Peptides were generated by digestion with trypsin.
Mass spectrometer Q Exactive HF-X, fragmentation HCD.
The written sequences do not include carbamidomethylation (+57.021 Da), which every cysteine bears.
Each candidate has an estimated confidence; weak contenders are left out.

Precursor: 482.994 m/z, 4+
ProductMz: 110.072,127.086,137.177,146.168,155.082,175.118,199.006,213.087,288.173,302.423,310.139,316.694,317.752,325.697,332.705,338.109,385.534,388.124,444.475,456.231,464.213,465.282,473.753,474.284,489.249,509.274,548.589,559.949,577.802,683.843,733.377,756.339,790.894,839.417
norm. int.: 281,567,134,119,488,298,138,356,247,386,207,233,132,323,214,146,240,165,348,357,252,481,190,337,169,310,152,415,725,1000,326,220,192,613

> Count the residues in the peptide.
Residue count: 17.

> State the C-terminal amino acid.
Arginine, i.e. R.

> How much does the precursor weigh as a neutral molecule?
Computed: 1927.947 Da. Method: (m/z − 1.00728) × 4.

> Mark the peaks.
175.118 → y1 +R
288.173 → y4++ +PFR
473.753 → y7++ +AYH
509.274 → y8++ +A
577.802 → y9++ +H
385.534 → y9+++
683.843 → y11++ +PD
456.231 → y11+++
733.377 → y12++ +V
489.249 → y12+++
790.894 → y13++ +D
839.417 → y14++ +P
559.949 → y14+++
444.475 → y15++++ +P
155.082 → b2 +PG
464.213 → b5 +PPD
127.086 → a2
213.087 → int(PD)
310.139 → int(PPD)
110.072 → H immonium

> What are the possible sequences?
PGPPDVPDHAAYHPFRR, probability 99%